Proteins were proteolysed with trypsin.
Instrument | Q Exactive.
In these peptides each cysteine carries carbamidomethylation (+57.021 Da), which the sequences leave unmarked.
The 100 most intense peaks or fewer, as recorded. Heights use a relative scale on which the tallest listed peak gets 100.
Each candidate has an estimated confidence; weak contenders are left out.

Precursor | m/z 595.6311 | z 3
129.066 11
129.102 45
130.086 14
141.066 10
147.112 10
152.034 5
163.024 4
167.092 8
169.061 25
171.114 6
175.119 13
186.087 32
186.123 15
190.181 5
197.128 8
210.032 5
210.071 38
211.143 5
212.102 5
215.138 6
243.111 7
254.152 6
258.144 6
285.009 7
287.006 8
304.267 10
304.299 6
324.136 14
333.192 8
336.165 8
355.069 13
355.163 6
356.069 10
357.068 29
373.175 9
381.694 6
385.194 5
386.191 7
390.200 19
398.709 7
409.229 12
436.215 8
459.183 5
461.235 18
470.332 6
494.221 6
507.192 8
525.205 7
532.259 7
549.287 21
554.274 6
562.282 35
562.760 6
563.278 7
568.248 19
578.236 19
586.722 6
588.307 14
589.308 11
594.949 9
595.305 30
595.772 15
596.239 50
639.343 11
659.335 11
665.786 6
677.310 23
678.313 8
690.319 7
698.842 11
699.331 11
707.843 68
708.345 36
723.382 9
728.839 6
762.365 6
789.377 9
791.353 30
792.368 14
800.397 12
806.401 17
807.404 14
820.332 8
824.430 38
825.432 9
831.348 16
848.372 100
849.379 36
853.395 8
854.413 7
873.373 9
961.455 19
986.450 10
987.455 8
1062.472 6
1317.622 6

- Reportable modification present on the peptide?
  Modifications to report: none.

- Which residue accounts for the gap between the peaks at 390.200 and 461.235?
  The residue matching the gap of 71.035 is alanine (A), residue mass 71.037.

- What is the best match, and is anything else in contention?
  #1 GQGKPPTGTLGNDTANEK	confident

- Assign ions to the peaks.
  129.102 y1-18, 130.086 y1-17, 147.112 y1, 169.061 b2-17, 171.114 int. LG, 186.087 b2, 186.123 int. GK, 197.128 int. TL-18, 215.138 int. TL, 243.111 b3, 258.144 y2-18, 373.175 y3-17, 390.200 y3, 461.235 y4, 562.282 y5, 677.310 y6, 678.313 y6 isotope, 698.842 y14-18^2, 699.331 y14-17^2, 707.843 y14^2, 708.345 y14^2 isotope, 723.382 b8, 791.353 y7, 800.397 y16^2, 824.430 b9, 825.432 b9 isotope, 831.348 y8-17, 848.372 y8, 849.379 y8 isotope, 961.455 y9, 1317.622 y13

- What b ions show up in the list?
  b2, b3, b8 and b9.

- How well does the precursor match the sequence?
  Since the calculated m/z is 595.6306, the error works out to +0.8 ppm.